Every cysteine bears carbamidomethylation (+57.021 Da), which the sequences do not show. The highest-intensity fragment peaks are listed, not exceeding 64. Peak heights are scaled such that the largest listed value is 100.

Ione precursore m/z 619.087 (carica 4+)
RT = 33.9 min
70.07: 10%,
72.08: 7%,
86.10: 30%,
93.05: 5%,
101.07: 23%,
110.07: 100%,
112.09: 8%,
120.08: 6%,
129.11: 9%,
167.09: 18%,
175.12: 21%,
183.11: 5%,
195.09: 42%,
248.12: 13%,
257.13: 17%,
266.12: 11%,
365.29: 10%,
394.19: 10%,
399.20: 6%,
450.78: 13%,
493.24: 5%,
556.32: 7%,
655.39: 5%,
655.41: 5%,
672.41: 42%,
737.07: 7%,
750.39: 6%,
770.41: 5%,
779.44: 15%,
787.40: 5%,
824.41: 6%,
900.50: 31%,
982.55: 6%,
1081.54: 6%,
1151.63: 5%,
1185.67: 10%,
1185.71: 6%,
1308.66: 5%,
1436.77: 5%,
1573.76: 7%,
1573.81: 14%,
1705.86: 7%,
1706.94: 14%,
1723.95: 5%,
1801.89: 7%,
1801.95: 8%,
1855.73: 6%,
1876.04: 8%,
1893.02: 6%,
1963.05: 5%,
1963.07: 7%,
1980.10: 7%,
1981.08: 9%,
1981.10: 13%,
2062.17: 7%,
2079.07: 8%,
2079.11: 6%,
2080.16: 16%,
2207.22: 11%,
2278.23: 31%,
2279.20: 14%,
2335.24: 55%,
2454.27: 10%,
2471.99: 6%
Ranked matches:
1. HGAQVSGIPLRGDGLDLDVLRER (0.90)
Formula: C105H177N35O34
Cleavages seen: 10 of 22
Protein match: Aminotransferase class I/classII large domain-containing protein (SGL43_02451, A0ABN8UYR5)
Protein's organism: Streptomyces globisporus
Order not fixed by the main ion series: S6-I8, P9-D13, G14-D16, L17-D18, V19-E22
Assigned peaks: 70.07 imm P, 72.08 imm V, 86.10 imm L/I, 110.07 imm H, 167.09 a2, 175.12 y1, 195.09 b2, 248.12 b3-H2O, 266.12 b3, 394.19 b4, 493.24 b5, 556.32 y4-NH3, 655.39 y5-NH3, 672.41 y5, 750.39 b8, 770.41 y6-NH3, 779.44 y22+++, 787.40 b16++, 1185.67 y10, 1573.81 b16, 1706.94 y15-NH3, 1723.95 y15, 1801.89 b18, 1876.04 y17-H2O, 1963.07 y18-H2O, 1981.08 y18, 2062.17 y19-H2O, 2080.16 y19

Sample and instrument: Species sampled: Streptomyces globisporus. Digested with trypsin. The mass spectrometer used for acquisition was TripleTOF 5600.